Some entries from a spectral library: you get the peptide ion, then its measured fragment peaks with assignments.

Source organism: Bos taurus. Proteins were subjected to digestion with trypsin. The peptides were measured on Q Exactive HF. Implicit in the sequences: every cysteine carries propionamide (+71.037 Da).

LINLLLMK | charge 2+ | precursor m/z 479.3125
69.070 <1>
70.066 <4>
72.081 <2>
84.045 <1>
84.081 <3> = immonium K-NH3
86.097 <100> = immonium L/I
87.056 <1> = immonium N
89.060 <3>
102.056 <2>
110.071 <3>
120.081 <3>
129.066 <2>
129.102 <5> = y1-H2O
130.087 <2> = y1-NH3
133.086 <1>
147.113 <6> = y1
169.133 <2>
175.119 <1>
197.129 <11>
199.181 <45> = a2
200.140 <2> = IN-CO internal
212.971 <1>
215.139 <15>
225.124 <1>
227.175 <10> = b2
228.135 <4> = IN internal
243.134 <3>
276.171 <2>
278.153 <5> = y2
294.181 <12>
310.214 <1>
313.225 <2> = a3
338.208 <6>
340.260 <1> = LLL internal
341.219 <13> = b3
344.196 <4>
391.238 <6> = y3
393.249 <1>
423.298 <1>
437.278 <1> = b4-NH3
454.303 <5> = b4
490.302 <30>
504.322 <4> = y4
603.386 <3>
617.407 <2> = y5
714.426 <1> = y6-NH3
716.472 <4>
731.448 <19> = y6
844.533 <2> = y7
Match confidence: 99%